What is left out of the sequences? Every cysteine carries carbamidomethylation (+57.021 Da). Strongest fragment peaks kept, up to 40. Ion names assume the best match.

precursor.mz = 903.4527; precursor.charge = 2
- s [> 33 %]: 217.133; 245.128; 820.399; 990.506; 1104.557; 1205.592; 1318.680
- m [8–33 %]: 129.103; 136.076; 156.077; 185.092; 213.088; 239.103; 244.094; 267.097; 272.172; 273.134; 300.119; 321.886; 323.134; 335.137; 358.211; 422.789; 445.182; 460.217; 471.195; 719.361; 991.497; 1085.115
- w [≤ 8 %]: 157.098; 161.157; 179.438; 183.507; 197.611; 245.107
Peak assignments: 1205.592 (y11), 245.128 (int(PF)), 217.133 (int(PF-CO)), 1104.557 (y10), 820.399 (y7), 1318.680 (y12), 990.506 (y9), 244.094 (b2), 323.134 (b3-H2O), 358.211 (int(PFL)), 272.172 (y2)
Interpretation: ENPFLTNGITSCSLPR (strong)
Formula: C77H124N22O26S
Precursor mass error: +7.2 ppm
Matched intensity: 65%
Backbone bonds with an ion: 7 of 15
Protein match: Disabled homolog 2 (DAB2, P98082)
Measured neutral mass: 1804.891 Da

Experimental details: In terms of species, the sample is from Homo sapiens. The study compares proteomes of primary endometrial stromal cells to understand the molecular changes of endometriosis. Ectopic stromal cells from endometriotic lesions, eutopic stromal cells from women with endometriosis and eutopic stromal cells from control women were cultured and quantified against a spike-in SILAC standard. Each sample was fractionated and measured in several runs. Recorded for this sample: material: eutopic endometrial stromal cells; clinical group: control (no endometriosis); method: SILAC spike-in standard, Q Exactive LC-MS/MS. Protease used: trypsin. Fragmentation method: HCD.